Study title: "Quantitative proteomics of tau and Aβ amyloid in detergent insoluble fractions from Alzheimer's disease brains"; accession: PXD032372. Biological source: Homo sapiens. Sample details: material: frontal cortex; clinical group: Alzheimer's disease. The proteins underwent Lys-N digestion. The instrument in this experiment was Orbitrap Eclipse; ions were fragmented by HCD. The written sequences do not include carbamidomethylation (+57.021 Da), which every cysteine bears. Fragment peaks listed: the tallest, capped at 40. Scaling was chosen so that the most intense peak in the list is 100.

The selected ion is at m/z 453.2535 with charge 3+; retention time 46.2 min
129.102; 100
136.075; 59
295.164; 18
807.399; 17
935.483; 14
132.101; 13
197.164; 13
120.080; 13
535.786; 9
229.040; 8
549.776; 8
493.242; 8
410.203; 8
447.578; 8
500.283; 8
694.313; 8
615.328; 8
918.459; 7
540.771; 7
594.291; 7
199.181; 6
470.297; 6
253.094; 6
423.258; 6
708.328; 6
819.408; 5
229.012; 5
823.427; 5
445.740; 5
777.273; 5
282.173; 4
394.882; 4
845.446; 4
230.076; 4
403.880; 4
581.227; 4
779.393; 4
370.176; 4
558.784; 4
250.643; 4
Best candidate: KLLDHDNVKYL
How sure: confident
Mods: none; Theoretical neutral mass: 1356.7402 Da; Error: -1.1 ppm; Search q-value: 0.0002; Protein's organism: Homo sapiens; Order not fixed by the main ion series: L3-D4, H5-V8
Fragment matches: y1 (132.101); y2 (295.164); y3 (423.258); y9++ (558.784); y10++ (615.328); b4 (470.297); b8 (935.483); y8-H2O++ (493.242); y9-H2O++ (549.776); b7-NH3++ (410.203); b8-NH3 (918.459); p-NH3+++ (447.578); Imm-Y (136.075)